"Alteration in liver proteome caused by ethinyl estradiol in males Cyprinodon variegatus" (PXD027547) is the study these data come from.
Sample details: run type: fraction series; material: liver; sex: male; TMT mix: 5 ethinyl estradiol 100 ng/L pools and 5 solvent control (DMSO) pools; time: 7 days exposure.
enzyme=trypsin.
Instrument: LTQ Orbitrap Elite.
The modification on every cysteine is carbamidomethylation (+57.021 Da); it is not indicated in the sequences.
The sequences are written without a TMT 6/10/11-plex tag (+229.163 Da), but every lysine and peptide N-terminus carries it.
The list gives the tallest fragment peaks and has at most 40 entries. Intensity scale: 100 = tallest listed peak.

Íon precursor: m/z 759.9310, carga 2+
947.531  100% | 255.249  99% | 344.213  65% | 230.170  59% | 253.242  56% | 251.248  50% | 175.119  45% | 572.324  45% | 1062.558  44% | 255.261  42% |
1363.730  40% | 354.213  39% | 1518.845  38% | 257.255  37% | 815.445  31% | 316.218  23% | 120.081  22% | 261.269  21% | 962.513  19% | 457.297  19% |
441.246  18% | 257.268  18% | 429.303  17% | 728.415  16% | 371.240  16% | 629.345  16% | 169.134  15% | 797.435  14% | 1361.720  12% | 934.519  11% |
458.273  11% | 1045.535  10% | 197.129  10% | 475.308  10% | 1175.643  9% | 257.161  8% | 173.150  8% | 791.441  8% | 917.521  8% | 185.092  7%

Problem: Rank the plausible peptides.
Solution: NIN[+0.9840]GVSFVSPVR
Posterior probability: 99%

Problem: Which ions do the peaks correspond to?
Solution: [(120.081, "Imm-F"), (169.134, "internal PV-CO"), (175.119, "y1"), (185.092, "internal SP"), (197.129, "internal PV"), (230.170, "tag ion"), (257.161, "y2-NH3"), (316.218, "a1"), (344.213, "b1"), (354.213, "y3-NH3"), (371.240, "y3"), (429.303, "a2"), (441.246, "y4-NH3"), (457.297, "b2"), (458.273, "y4"), (572.324, "b3"), (629.345, "b4"), (728.415, "b5"), (791.441, "y7"), (797.435, "b6-H2O"), (815.445, "b6"), (934.519, "a7"), (947.531, "y9"), (962.513, "b7"), (1045.535, "y10-NH3"), (1062.558, "y10"), (1175.643, "y11"), (1518.845, "precursor")]

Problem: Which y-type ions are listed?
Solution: y1, y3, y4, y7, y9, y10 and y11.

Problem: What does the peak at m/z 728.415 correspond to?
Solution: m/z 728.415 is labelled b5, which refers to the first 5 residues (NINGV), charge 1+.